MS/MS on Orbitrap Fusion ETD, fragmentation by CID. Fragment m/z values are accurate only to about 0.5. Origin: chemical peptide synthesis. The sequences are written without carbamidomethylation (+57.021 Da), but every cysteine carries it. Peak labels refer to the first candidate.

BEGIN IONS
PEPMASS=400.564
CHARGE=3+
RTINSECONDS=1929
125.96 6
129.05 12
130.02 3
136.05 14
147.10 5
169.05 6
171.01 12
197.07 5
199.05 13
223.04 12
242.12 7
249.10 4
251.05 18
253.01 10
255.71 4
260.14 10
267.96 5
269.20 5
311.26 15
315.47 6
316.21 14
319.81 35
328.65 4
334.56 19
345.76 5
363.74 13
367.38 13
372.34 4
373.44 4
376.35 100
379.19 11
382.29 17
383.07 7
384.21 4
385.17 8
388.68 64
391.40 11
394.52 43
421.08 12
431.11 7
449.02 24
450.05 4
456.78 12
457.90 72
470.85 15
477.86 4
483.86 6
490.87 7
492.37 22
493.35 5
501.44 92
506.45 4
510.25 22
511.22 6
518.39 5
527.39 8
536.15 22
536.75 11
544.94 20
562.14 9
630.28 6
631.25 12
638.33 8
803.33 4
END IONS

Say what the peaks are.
[(147.10, "y_1 +K"), (260.14, "y_2 +L"), (510.25, "y_4 +IH"), (255.71, "y_4(2+)"), (638.33, "y_5 +K"), (319.81, "y_5(2+)"), (376.35, "y_6(2+) +L"), (457.90, "y_7(2+) +Y"), (501.44, "y_8(2+) +S"), (544.94, "y_9(2+) +S"), (363.74, "y_9(3+)"), (199.05, "b_2 +[Gln->pyro-Glu]-QS"), (449.02, "b_4 +SY"), (562.14, "b_5 +L"), (345.76, "b_6(2+) +K"), (803.33, "b_7 +I"), (470.85, "b_8(2+) +H"), (527.39, "b_9(2+) +L"), (129.05, "y_1-H2O"), (242.12, "y_2-H2O"), (379.19, "y_3-H2O"), (267.96, "b_3-H2O"), (431.11, "b_4-H2O"), (171.01, "a_2"), (421.08, "a_4"), (492.37, "y_8-H2O(2+) or y_4-H2O"), (394.52, "prec-H2O(3+)"), (136.05, "Imm-Y"), (450.05, "b_4+i"), (511.22, "y_4+i")]

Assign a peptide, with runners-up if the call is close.
[Gln->pyro-Glu]-QSSYLKIHLK - 0.99

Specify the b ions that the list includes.
b2, b4, b5, b6, b7, b8 and b9.

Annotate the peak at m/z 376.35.
The peak at m/z 376.35 is assigned to y_6(2+), which represents the last 6 residues (LKIHLK), charge 2+.